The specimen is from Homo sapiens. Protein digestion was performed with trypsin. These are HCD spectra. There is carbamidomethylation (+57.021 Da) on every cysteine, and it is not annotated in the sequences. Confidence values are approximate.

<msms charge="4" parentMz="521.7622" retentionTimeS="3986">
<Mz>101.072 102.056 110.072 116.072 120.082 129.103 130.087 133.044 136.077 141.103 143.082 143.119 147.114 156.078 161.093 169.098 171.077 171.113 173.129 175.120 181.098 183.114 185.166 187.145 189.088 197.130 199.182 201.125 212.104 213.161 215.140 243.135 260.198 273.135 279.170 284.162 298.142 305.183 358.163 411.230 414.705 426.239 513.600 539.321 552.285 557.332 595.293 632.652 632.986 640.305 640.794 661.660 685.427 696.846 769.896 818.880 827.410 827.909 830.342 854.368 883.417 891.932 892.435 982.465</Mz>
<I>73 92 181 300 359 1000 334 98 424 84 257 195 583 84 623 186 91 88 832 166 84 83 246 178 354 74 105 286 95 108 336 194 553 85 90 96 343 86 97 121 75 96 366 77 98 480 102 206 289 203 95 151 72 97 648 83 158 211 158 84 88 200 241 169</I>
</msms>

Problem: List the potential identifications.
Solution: TSLEDPNRCYYKPAEIK, 99%

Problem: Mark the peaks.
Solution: immonium E (102.06) | y1-H2O (129.10) | y1-NH3 (130.09) | immonium C(cam) (133.04) | immonium Y (136.08) | int. PA-CO (141.10) | y1 (147.11) | a2 (161.09) | int. PA (169.10) | b2-H2O (171.08) | int. SL-CO (173.13) | int. SL-H2O (183.11) | b2 (189.09) | int. SL (201.13) | int. PN (212.10) | int. LE-CO (215.14) | int. LE (243.14) | y2 (260.20) | y5²⁺ (279.17) | b3-H2O (284.16) | int. PAE (298.14) | int. LED (358.16) | int. KPAE (426.24) | y12³⁺ (513.60) | y5-H2O (539.32) | int. YYKP (552.29) | y5 (557.33) | y15³⁺ (632.65) | y15³⁺ iso1 (632.99) | y16³⁺ (661.66) | y6 (685.43) | y12²⁺ (769.90) | y13²⁺ (827.41) | y13²⁺ iso1 (827.91) | int. PNRCYY (854.37) | y14-NH3²⁺ (883.42) | y14²⁺ (891.93) | y14²⁺ iso1 (892.44)

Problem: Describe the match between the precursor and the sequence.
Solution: Referenced to the computed m/z of 521.7584, the error is +7.3 ppm.

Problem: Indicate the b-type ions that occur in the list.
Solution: b2.